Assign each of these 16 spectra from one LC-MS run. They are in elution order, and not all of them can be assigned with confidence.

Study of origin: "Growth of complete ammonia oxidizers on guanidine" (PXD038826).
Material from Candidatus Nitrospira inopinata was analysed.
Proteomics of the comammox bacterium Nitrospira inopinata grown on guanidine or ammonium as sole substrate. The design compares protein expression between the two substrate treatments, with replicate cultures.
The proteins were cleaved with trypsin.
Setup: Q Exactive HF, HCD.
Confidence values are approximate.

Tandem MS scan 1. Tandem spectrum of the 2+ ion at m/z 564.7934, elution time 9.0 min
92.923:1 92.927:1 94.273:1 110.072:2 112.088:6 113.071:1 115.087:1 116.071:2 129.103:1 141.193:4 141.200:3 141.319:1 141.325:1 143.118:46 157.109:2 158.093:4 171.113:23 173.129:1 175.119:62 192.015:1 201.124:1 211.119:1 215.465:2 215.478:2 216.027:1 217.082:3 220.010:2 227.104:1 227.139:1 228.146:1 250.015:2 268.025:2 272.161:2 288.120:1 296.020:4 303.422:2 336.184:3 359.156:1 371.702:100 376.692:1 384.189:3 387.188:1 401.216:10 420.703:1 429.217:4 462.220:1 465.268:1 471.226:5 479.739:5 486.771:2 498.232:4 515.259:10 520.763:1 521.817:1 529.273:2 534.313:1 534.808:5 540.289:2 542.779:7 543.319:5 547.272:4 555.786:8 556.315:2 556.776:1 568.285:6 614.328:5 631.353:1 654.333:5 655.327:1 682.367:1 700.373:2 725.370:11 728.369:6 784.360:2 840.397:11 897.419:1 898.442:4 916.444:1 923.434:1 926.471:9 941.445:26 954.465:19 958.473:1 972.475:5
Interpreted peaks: 175.119: y1, 401.216: y3, 515.259: y4, 336.184: y5++, 371.702: y6++, 429.217: y7++, 958.473: y8, 479.739: y8++, 529.273: y9++, 171.113: b2, 272.161: b3, 387.188: b4, 614.328: b6, 728.369: b7, 954.465: b9, 157.109: y1-H2O, 158.093: y1-NH3, 384.189: y3-NH3, 498.232: y4-NH3, 654.333: y5-NH3, 725.370: y6-NH3, 840.397: y7-NH3, 420.703: y7-NH3++, 941.445: y8-NH3, 471.226: y8-NH3++, 520.763: y9-NH3++, 143.118: a2, 700.373: a7, 926.471: a9, 555.786: precursor-H2O++, 173.129: internal-VT-CO, 201.124: internal-VT, 217.082: internal-TD, 227.104: internal-PE, 228.146: internal-AR, 288.120: internal-TDA, 112.088: imm. R-NH3
Hits:
#1 AVTDARNPER (confidence 99%)

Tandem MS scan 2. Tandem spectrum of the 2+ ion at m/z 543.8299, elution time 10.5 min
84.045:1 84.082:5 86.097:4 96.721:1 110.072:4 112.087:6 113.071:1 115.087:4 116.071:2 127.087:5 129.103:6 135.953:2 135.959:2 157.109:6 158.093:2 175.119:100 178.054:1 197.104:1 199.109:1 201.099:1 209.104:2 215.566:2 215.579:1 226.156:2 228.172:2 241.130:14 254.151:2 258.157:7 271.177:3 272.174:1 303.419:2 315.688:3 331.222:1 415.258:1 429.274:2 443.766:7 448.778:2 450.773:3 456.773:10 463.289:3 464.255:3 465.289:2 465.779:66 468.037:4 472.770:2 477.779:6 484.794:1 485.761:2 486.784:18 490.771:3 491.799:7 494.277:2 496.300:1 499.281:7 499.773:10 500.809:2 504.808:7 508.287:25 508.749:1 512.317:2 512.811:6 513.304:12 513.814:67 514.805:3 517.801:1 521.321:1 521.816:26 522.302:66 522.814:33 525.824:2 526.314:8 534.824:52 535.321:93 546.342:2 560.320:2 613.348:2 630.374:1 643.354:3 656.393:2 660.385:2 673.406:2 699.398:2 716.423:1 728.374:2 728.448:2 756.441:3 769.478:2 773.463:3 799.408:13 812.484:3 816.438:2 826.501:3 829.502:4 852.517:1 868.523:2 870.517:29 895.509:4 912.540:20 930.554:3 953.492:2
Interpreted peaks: 175.119: y1, 331.222: y2, 716.423: y6, 829.502: y7, 415.258: y7++, 258.157: b2, 643.354: b6, 756.441: b7, 912.540: b8, 456.773: b8++, 157.109: y1-H2O, 158.093: y1-NH3, 699.398: y6-NH3, 812.484: y7-NH3, 484.794: y8-NH3++, 241.130: b2-NH3, 895.509: b8-NH3, 728.448: a7, 534.824: precursor-H2O++, 535.321: precursor-NH3++, 86.097: imm. L/I, 112.087: imm. R-NH3
Hits:
#1 TRIGTNLRR (confidence 45%)
#2 none of these (confidence 55%)

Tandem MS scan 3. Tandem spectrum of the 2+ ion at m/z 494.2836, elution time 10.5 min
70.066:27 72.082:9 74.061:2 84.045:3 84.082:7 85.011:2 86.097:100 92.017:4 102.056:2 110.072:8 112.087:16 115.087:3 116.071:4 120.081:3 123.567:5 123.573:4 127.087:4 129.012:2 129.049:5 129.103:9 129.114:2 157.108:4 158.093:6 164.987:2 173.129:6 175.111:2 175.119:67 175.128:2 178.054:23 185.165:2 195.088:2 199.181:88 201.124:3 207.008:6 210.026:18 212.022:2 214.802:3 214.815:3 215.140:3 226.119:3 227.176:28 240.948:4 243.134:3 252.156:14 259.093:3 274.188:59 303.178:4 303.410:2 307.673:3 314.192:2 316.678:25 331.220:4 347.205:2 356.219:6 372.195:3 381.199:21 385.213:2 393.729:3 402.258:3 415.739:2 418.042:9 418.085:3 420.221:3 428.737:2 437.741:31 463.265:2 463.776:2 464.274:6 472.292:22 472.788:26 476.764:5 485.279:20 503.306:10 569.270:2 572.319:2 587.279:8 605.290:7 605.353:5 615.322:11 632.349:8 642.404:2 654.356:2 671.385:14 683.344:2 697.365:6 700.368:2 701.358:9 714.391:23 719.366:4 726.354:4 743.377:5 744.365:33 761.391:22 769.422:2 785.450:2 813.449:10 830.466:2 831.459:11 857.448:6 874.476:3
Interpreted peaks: 175.119: y1, 331.220: y2, 402.258: y3, 503.306: y4, 252.156: y4++, 632.349: y5, 316.678: y5++, 761.391: y6, 381.199: y6++, 874.476: y7, 437.741: y7++, 227.176: b2, 356.219: b3, 813.449: b7, 157.108: y1-H2O, 158.093: y1-NH3, 314.192: y2-NH3, 615.322: y5-NH3, 307.673: y5-H2O++, 743.377: y6-H2O, 744.365: y6-NH3, 372.195: y6-H2O++, 857.448: y7-NH3, 428.737: y7-H2O++, 199.181: a2, 785.450: a7, 485.279: precursor-H2O++, 215.140: internal-IE-CO, 243.134: internal-IE, 259.093: internal-EE, 74.061: imm. T, 84.045: imm. E-H2O, 86.097: imm. L/I, 102.056: imm. E, 112.087: imm. R-NH3, 129.114: imm. R
Hits:
#1 LIEETARR (confidence 98%)

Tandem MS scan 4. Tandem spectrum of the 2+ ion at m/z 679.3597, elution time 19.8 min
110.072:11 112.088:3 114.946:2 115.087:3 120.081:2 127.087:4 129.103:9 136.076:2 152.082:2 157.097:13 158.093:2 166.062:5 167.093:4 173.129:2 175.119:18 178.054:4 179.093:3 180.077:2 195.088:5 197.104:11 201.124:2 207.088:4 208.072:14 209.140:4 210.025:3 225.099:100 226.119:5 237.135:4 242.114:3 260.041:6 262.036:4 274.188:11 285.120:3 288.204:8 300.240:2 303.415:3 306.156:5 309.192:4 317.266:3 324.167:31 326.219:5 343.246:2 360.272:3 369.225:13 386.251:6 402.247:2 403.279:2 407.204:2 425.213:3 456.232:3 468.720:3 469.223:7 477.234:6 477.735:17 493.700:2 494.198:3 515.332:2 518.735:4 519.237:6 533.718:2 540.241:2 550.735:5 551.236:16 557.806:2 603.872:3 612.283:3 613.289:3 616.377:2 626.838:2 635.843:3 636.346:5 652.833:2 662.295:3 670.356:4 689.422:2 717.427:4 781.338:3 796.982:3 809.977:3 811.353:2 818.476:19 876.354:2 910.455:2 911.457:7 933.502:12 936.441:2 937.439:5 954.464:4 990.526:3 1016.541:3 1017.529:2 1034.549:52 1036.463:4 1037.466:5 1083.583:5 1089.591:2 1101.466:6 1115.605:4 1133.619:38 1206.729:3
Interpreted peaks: 175.119: y1, 402.247: y3, 515.332: y4, 616.377: y5, 717.427: y6, 818.476: y7, 933.502: y8, 1034.549: y9, 1133.619: y10, 635.843: y11++, 225.099: b2, 324.167: b3, 425.213: b4, 540.241: b5, 158.093: y1-NH3, 1016.541: y9-H2O, 1017.529: y9-NH3, 1115.605: y10-H2O, 626.838: y11-H2O++, 207.088: b2-H2O, 306.156: b3-H2O, 407.204: b4-H2O, 197.104: a2, 670.356: precursor-H2O++, 173.129: internal-VT-CO, 201.124: internal-VT, 209.140: internal-HV-CO, 237.135: internal-HV, 110.072: imm. H, 112.088: imm. R-NH3
Hits:
#1 SHVTDTTTLLNR (confidence 98%)

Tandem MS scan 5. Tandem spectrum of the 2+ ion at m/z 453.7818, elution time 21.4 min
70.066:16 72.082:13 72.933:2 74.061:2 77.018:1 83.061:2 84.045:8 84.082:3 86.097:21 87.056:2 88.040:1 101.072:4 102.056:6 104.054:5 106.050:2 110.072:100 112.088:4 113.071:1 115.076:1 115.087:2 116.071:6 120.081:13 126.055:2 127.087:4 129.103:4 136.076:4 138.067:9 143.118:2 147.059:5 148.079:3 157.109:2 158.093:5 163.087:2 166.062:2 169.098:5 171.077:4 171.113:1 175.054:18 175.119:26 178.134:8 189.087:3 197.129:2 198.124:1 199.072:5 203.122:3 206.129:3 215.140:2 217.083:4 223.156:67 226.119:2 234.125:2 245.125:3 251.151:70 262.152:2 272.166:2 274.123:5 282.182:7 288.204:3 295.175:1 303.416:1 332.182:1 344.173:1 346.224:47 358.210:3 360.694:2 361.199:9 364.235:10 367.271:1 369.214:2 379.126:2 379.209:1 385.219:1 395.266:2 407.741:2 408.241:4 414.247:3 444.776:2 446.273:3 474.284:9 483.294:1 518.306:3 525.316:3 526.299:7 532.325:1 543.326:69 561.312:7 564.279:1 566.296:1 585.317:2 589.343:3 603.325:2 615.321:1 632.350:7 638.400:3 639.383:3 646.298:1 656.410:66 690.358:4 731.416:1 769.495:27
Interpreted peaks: 175.119: y1, 262.152: y2, 446.273: y4, 543.326: y5, 272.166: y5++, 656.410: y6, 769.495: y7, 251.151: b2, 364.235: b3, 532.325: b5, 157.109: y1-H2O, 158.093: y1-NH3, 245.125: y2-NH3, 358.210: y3-NH3, 525.316: y5-H2O, 526.299: y5-NH3, 638.400: y6-H2O, 639.383: y6-NH3, 346.224: b3-H2O, 223.156: a2, 444.776: precursor-H2O++, 169.098: internal-PA, 282.182: internal-LPA, 369.214: internal-PALS, 395.266: internal-LLPA, 70.066: imm. P, 86.097: imm. L/I, 110.072: imm. H, 112.088: imm. R-NH3
Hits:
#1 HLLPALSR (confidence 99%)

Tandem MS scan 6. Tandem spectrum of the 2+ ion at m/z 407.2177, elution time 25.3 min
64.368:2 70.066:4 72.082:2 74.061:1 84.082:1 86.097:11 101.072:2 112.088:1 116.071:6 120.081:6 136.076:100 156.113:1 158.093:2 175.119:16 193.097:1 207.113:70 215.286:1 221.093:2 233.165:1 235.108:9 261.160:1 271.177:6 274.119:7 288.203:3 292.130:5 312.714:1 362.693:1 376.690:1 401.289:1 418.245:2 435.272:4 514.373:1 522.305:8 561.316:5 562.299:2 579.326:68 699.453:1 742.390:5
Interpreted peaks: 175.119: y1, 288.203: y2, 435.272: y3, 522.305: y4, 579.326: y5, 742.390: y6, 235.108: b2, 292.130: b3, 158.093: y1-NH3, 271.177: y2-NH3, 418.245: y3-NH3, 561.316: y5-H2O, 562.299: y5-NH3, 362.693: y6-H2O++, 274.119: b3-H2O, 207.113: a2, 193.097: internal-YG-CO, 221.093: internal-YG, 233.165: internal-FL-CO, 261.160: internal-FL, 86.097: imm. L/I, 112.088: imm. R-NH3, 120.081: imm. F, 136.076: imm. Y
Hits:
#1 AYGSFLR (confidence 99%)

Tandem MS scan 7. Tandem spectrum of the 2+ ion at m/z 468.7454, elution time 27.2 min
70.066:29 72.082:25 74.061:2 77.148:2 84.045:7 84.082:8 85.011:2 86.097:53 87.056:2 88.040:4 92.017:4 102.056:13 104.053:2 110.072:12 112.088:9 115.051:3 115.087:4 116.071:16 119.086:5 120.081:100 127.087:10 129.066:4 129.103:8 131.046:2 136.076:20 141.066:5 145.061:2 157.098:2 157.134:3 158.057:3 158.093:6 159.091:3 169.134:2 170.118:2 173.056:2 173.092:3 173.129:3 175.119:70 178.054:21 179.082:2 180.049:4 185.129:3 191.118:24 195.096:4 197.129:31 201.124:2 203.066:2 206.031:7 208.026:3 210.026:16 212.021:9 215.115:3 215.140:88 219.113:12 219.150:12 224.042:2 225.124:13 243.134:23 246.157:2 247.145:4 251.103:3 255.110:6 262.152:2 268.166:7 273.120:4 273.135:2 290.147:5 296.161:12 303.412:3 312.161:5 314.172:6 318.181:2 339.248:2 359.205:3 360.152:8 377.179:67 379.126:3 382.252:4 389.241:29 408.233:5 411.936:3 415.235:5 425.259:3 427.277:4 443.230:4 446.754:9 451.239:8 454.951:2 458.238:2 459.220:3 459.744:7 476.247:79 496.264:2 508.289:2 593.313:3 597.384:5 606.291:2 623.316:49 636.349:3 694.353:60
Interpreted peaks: 175.119: y1, 290.147: y2, 377.179: y3, 476.247: y4, 623.316: y5, 312.161: y5++, 694.353: y6, 243.134: b2, 314.172: b3, 158.093: y1-NH3, 273.120: y2-NH3, 360.152: y3-NH3, 458.238: y4-H2O, 459.220: y4-NH3, 606.291: y5-NH3, 225.124: b2-H2O, 296.161: b3-H2O, 443.230: b4-H2O, 102.056: a1, 215.140: a2, 459.744: precursor-H2O++, 157.134: internal-LA-CO, 185.129: internal-LA, 191.118: internal-AF-CO, 203.066: internal-SD, 219.113: internal-AF, 219.150: internal-FV-CO, 247.145: internal-FV, 318.181: internal-AFV, 72.082: imm. V, 84.045: imm. E-H2O, 86.097: imm. L/I, 88.040: imm. D, 112.088: imm. R-NH3, 120.081: imm. F
Hits:
#1 ELAFVSDR (confidence 99%)

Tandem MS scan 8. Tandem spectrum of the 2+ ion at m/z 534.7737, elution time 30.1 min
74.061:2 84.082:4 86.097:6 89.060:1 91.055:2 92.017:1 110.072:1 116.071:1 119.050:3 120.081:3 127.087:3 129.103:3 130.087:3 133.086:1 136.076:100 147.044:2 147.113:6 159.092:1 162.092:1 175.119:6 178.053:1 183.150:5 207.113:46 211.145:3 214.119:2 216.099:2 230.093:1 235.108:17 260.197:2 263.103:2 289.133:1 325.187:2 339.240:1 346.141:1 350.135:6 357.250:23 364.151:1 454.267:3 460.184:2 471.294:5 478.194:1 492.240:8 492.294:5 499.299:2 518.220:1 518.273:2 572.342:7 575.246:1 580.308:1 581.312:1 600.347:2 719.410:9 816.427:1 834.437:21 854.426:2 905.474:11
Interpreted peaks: 147.113: y1, 260.197: y2, 357.250: y3, 471.294: y4, 572.342: y5, 719.410: y6, 834.437: y7, 905.474: y8, 235.108: b2, 350.135: b3, 129.103: y1-H2O, 130.087: y1-NH3, 339.240: y3-H2O, 454.267: y4-NH3, 816.427: y7-H2O, 207.113: a2, 183.150: internal-PI-CO, 211.145: internal-PI, 216.099: internal-TN, 263.103: internal-DF, 325.187: internal-NPI, 346.141: internal-DFT-H2O, 364.151: internal-DFT, 478.194: internal-DFTN, 74.061: imm. T, 84.082: imm. K-NH3, 86.097: imm. L/I, 120.081: imm. F, 136.076: imm. Y
Hits:
#1 YADFTNPIK (confidence 99%)

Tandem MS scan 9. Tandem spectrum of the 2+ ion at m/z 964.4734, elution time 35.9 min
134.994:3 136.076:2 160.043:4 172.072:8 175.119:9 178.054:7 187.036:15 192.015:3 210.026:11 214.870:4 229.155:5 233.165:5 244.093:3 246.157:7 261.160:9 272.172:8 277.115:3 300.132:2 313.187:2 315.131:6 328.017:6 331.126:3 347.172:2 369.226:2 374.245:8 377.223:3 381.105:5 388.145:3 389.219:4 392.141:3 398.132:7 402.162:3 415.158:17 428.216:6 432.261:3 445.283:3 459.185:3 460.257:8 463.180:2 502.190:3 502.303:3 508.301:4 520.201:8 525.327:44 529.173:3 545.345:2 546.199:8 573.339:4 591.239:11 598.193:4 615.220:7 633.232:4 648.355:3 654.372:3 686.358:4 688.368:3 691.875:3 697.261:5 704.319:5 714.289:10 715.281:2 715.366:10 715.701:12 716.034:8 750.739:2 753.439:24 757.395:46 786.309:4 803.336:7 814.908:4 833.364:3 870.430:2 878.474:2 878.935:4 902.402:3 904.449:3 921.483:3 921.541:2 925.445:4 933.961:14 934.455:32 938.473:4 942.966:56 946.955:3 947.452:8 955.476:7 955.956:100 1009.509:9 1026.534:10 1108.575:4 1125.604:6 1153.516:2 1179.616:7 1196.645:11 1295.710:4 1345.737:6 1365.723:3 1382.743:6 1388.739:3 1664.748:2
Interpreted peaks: none made
Hits: unidentified

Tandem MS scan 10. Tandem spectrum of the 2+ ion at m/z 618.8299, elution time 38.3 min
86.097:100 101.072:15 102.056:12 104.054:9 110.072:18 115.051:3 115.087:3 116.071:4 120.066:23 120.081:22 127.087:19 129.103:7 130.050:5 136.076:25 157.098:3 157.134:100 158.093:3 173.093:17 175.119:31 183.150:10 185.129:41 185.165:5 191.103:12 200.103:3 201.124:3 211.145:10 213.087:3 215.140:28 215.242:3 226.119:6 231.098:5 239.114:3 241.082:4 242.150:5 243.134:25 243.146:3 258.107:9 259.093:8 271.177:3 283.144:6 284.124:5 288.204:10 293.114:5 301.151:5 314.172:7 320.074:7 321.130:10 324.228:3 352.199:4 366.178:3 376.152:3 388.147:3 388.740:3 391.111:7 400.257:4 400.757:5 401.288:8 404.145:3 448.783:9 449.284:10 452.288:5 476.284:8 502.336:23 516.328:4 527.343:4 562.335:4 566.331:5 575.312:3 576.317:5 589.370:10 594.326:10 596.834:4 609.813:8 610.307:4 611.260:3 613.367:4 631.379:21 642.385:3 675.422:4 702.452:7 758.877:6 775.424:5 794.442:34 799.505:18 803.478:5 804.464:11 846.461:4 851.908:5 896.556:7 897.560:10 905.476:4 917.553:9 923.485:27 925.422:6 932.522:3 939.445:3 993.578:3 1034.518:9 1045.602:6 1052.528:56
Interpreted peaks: 175.119: y1, 288.204: y2, 401.288: y3, 502.336: y4, 631.379: y5, 794.442: y6, 923.485: y7, 1052.528: y8, 185.129: b2, 314.172: b3, 158.093: y1-NH3, 271.177: y2-NH3, 613.367: y5-H2O, 905.476: y7-H2O, 1034.518: y8-H2O, 157.134: a2, 213.087: internal-ET-H2O, 215.140: internal-TI, 231.098: internal-ET, 241.082: internal-EE-H2O, 243.134: internal-IE, 259.093: internal-EE, 293.114: internal-EY, 86.097: imm. L/I, 102.056: imm. E, 136.076: imm. Y
Hits:
#1 AIEEYETILR (confidence 99%)

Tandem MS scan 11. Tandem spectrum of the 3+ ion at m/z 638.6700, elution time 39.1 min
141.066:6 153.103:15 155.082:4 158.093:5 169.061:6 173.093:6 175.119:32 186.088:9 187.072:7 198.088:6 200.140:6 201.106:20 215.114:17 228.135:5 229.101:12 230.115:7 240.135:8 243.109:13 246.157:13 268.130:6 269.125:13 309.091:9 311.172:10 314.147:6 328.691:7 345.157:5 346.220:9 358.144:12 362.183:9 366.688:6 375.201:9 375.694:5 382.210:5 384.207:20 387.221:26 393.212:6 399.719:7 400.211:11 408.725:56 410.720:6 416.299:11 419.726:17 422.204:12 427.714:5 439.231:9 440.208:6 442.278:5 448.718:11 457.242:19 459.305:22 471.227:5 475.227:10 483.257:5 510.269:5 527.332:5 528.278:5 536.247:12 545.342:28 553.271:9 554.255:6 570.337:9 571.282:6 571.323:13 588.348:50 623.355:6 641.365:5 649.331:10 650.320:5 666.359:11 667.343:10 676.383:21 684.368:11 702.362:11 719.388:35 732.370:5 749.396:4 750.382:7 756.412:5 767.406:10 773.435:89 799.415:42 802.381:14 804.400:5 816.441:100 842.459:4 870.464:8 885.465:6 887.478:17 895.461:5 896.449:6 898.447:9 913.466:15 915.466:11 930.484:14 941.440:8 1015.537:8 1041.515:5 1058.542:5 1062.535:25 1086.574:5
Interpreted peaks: none made
Hits: no reliable match

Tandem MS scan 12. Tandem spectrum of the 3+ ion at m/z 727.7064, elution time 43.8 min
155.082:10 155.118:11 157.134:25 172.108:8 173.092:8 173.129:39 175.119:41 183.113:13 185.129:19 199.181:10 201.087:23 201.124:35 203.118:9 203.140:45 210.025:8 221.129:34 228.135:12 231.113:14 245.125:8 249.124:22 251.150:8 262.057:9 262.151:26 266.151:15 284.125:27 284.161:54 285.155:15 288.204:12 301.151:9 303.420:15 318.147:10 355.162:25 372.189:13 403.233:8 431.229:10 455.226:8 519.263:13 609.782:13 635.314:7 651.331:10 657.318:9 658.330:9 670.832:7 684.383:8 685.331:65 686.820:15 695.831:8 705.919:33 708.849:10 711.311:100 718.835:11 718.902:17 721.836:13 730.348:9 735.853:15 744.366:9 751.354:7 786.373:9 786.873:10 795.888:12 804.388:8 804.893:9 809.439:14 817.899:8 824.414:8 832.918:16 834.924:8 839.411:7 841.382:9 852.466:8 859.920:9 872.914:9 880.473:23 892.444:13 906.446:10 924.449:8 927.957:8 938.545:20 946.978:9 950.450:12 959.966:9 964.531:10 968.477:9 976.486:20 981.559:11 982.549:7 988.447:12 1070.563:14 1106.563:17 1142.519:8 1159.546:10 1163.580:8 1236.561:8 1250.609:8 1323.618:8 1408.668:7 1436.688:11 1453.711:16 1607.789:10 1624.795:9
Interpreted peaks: none made
Hits: unidentified

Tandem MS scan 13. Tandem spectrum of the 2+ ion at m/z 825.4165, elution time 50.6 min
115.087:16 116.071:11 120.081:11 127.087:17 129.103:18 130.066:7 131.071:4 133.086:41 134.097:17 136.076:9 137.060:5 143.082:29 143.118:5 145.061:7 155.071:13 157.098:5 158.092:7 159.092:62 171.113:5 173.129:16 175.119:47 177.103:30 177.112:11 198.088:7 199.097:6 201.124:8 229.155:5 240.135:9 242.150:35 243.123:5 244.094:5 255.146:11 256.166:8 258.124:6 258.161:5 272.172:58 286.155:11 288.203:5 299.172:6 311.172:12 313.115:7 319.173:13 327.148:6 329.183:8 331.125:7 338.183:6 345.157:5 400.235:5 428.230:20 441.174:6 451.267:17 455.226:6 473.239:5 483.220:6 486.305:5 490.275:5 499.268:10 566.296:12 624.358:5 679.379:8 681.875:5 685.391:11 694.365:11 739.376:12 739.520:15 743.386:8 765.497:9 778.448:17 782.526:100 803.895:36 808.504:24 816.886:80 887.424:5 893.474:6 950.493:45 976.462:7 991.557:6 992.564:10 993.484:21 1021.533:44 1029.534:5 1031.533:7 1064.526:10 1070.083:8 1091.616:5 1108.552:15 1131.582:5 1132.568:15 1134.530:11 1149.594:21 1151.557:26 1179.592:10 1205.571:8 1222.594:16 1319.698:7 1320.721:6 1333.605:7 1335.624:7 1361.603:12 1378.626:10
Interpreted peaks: 175.119: y1, 338.183: y2, 451.267: y3, 566.296: y4, 679.379: y5, 778.448: y6, 893.474: y7, 950.493: y8, 1021.533: y9, 1149.594: y10, 1319.698: y12, 145.061: b2, 331.125: b4, 158.092: y1-NH3, 1131.582: y10-H2O, 1132.568: y10-NH3, 198.088: b3-H2O, 313.115: b4-H2O, 483.220: b6-H2O, 244.094: internal-ADG, 299.172: internal-GLQ, 136.076: imm. Y
Hits:
#1 GSADGLQAGDVLDLYR (confidence 99%)

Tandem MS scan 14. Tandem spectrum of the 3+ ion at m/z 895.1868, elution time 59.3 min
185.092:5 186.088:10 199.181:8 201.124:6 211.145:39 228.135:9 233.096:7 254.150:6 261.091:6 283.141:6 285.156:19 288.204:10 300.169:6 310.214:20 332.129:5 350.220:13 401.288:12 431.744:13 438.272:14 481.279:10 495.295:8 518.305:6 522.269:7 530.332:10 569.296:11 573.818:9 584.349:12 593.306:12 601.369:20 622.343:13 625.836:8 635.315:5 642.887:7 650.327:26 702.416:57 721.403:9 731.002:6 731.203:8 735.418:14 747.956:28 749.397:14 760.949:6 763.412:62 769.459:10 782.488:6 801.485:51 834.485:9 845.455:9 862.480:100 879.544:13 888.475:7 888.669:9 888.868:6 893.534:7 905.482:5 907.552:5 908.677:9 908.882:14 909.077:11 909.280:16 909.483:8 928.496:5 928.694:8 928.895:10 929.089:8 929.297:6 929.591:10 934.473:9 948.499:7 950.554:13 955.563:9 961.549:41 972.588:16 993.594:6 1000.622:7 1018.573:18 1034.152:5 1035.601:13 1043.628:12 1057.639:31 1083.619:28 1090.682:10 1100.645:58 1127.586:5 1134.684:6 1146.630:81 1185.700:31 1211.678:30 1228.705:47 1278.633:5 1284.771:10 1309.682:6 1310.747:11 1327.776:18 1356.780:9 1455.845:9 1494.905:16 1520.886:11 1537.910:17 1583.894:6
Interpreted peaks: none made
Hits: not identified

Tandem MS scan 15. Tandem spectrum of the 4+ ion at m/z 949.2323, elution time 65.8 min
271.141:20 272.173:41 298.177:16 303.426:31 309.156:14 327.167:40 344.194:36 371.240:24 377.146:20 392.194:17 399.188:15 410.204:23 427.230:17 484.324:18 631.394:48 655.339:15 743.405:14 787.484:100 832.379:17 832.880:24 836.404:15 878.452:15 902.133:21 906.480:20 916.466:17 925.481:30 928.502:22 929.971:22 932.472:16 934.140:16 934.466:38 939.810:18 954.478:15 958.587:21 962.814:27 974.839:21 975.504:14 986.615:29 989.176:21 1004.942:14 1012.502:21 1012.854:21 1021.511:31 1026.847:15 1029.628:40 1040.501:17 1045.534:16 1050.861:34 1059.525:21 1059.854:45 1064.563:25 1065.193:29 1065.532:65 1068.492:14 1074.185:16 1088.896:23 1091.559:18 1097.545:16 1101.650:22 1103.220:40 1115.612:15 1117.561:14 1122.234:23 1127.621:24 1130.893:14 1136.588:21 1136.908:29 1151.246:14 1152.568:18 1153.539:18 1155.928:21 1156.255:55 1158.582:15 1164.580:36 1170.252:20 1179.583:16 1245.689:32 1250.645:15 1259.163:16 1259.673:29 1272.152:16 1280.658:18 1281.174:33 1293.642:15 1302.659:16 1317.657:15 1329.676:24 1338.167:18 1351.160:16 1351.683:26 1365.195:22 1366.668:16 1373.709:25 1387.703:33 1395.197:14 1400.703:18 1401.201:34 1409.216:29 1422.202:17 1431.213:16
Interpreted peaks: none made
Hits: unassigned

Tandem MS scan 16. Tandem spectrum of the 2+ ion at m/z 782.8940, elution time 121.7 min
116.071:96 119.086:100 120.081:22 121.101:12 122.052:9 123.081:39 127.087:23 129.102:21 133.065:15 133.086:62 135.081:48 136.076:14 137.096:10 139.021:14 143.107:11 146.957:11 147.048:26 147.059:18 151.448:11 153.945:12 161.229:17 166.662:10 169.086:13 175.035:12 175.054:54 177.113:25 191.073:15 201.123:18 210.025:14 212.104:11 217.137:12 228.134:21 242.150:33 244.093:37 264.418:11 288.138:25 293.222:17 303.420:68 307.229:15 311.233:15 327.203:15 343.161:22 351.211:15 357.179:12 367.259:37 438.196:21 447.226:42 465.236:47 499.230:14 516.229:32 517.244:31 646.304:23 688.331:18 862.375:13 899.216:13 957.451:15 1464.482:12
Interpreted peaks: none made
Hits: unassigned